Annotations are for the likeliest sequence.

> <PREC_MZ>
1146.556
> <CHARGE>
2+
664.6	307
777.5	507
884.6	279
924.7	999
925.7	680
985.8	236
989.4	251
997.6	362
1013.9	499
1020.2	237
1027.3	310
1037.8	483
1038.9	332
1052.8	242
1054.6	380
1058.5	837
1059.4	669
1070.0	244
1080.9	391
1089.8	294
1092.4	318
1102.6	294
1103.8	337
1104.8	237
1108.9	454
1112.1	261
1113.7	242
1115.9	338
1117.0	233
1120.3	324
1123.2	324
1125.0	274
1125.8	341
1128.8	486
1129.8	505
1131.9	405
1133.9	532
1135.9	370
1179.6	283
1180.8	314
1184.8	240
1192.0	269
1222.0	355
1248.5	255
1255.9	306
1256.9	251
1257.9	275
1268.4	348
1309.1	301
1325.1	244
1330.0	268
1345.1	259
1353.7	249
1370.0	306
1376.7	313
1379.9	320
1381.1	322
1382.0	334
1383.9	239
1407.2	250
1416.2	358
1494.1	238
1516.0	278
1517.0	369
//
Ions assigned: 664.6 is y6, 777.5 is y7, 924.7 is y8, 925.7 is y8+i, 989.4 is y18(2+), 1037.8 is y9, 1038.9 is y9+i, 1108.9 is y10, 1113.7 is b10, 1179.6 is y11, 1184.8 is b11, 1255.9 is b12, 1256.9 is b12+i, 1309.1 is y12, 1379.9 is y13, 1381.1 is y13+i, 1516.0 is b14
Potential peptides:
#1 ALMEPEEIAEAALFLASDESR - 0.99
Calculated monoisotopic mass: 2291.0991 Da
Share of listed intensity explained: 29%
Bond coverage: 9 of 20
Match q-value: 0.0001
Organism: Selaginella moellendorffii
Observed mass: 2291.097 Da
Order not fixed by the main ion series: A1-M3, E4-I8, A16-R21

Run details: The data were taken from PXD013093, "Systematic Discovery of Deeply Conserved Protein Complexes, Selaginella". Derived from Selaginella moellendorffii. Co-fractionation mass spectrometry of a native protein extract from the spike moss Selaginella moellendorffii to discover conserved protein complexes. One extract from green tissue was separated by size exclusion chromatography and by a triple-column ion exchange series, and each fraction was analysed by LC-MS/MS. Conditions of this sample: run type: fraction series; material: green tissue; extract: native protein extract, size exclusion chromatography; fraction: SEC fraction 26. Protease: trypsin. The mass spectrometer was Orbitrap Fusion Lumos. The fragment scans are low resolution (about ±0.5 m/z).